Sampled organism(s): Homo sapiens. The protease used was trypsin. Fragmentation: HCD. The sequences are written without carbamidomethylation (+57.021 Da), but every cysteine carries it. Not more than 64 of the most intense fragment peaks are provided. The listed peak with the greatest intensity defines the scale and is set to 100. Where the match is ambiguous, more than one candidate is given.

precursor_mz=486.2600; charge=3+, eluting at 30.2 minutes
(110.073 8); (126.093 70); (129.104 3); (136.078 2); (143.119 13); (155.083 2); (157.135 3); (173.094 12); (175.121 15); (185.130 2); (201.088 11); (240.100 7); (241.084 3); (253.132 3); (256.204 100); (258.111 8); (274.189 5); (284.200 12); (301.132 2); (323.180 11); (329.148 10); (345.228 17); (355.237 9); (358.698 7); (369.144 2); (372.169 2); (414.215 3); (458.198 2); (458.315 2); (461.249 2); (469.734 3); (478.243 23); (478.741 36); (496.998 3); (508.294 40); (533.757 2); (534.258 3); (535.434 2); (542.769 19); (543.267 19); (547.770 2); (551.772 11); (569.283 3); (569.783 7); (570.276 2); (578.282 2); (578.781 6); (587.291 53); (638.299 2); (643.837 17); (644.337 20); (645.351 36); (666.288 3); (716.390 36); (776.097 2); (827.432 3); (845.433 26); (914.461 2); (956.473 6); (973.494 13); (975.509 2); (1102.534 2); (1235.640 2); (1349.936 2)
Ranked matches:
1) (+42.01)-KLAEQEAHYAVR, weak
2) K(+42.01)LAEQEAHYAVR, weak
Protein: GTPase IMAP family member 4 (GIMAP4, Q9NUV9)
Residues: 282-293
Species: Homo sapiens
Observed mass: 1455.758 Da
Interpreted peaks (top candidate): imm H = 110.07; imm Y = 136.08; a1 = 143.12; int(LA-CO) = 157.14; int(AE-CO) = 173.09; y1 = 175.12; int(LA) = 185.13; int(AE) = 201.09; int(EQ-H2O) = 240.10; a2 = 256.20; int(EQ) = 258.11; y2 = 274.19; b2 = 284.20; int(HY) = 301.13; y5 2+ = 323.18; int(AEQ) = 329.15; y3 = 345.23; b3 = 355.24; y6 2+ = 358.70; int(AHY) = 372.17; y7-H2O 2+ = 414.22; y8-H2O 2+ = 478.24; y8-NH3 2+ = 478.74; y4 = 508.29; y9-H2O 2+ = 542.77; y9-H2O 2+ isotope = 543.27; b9-H2O 2+ = 547.77; y9 2+ = 551.77; y10-H2O 2+ = 578.28; y10-NH3 2+ = 578.78; y10 2+ = 587.29; y11 2+ = 643.84; y11 2+ isotope = 644.34; y5 = 645.35; y6 = 716.39; y7 = 845.43; y8-NH3 = 956.47; y8 = 973.49; y9 = 1102.53